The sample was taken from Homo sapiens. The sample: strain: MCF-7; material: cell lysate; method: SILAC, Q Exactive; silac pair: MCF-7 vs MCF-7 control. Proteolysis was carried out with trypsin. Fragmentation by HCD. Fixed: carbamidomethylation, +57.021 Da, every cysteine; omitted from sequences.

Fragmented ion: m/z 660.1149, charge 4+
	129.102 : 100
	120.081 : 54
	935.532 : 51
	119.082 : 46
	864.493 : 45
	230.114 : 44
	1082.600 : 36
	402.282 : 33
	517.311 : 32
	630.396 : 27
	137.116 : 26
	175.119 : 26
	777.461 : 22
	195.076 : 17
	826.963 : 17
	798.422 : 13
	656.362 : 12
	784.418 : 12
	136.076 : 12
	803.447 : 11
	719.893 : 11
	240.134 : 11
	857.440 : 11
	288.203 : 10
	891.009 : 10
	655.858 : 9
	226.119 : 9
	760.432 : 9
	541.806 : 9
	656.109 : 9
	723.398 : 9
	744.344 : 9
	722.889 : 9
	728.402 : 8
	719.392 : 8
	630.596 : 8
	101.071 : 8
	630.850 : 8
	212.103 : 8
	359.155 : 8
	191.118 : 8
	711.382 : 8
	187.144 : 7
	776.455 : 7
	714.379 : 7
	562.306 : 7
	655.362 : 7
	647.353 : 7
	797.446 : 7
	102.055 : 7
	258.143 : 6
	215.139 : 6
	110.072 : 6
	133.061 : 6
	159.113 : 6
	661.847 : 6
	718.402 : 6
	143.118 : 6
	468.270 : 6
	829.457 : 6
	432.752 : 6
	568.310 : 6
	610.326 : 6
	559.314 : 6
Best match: TQEKEQIKTLNNKFASFIDKVR (confidence 0.99)
Formula: C117H193N33O36 | Monoisotopic mass: 2636.4286 Da | Protein match: Keratin, type II cytoskeletal 8 (KRT8, P05787) | Position in protein: 89-110 | Observed mass: 2636.430 Da
Fragment matches:
	129.102 : 100 = unassigned
	120.081 : 54 = imm F
	935.532 : 51 = y8
	119.082 : 46 = unassigned
	864.493 : 45 = y7
	230.114 : 44 = b2
	1082.600 : 36 = y9
	402.282 : 33 = y3
	517.311 : 32 = y4
	630.396 : 27 = y5
	137.116 : 26 = unassigned
	175.119 : 26 = y1
	777.461 : 22 = y6
	195.076 : 17 = unassigned
	826.963 : 17 = y14^2+
	798.422 : 13 = unassigned
	656.362 : 12 = precursor-NH3^4+ iso2
	784.418 : 12 = unassigned
	136.076 : 12 = unassigned
	803.447 : 11 = y20^3+
	719.893 : 11 = y12^2+
	240.134 : 11 = internal-EK-H2O
	857.440 : 11 = b7
	288.203 : 10 = unassigned
	891.009 : 10 = y15^2+
	655.858 : 9 = precursor-NH3^4+
	226.119 : 9 = unassigned
	760.432 : 9 = y19^3+
	541.806 : 9 = y9^2+
	656.109 : 9 = precursor-NH3^4+ iso1
	723.398 : 9 = unassigned
	744.344 : 9 = b6
	722.889 : 9 = unassigned
	728.402 : 8 = unassigned
	719.392 : 8 = unassigned
	630.596 : 8 = unassigned
	101.071 : 8 = imm Q
	630.850 : 8 = unassigned
	212.103 : 8 = b2-H2O
	359.155 : 8 = b3
	191.118 : 8 = unassigned
	711.382 : 8 = y12-NH3^2+
	187.144 : 7 = internal-TL-CO
	776.455 : 7 = unassigned
	714.379 : 7 = b12^2+
	562.306 : 7 = unassigned
	655.362 : 7 = unassigned
	647.353 : 7 = unassigned
	797.446 : 7 = unassigned
	102.055 : 7 = imm E
	258.143 : 6 = internal-EK
	215.139 : 6 = internal-TL
	110.072 : 6 = unassigned
	133.061 : 6 = unassigned
	159.113 : 6 = unassigned
	661.847 : 6 = unassigned
	718.402 : 6 = unassigned
	143.118 : 6 = unassigned
	468.270 : 6 = y8^2+
	829.457 : 6 = unassigned
	432.752 : 6 = y7^2+
	568.310 : 6 = b14^3+
	610.326 : 6 = unassigned
	559.314 : 6 = unassigned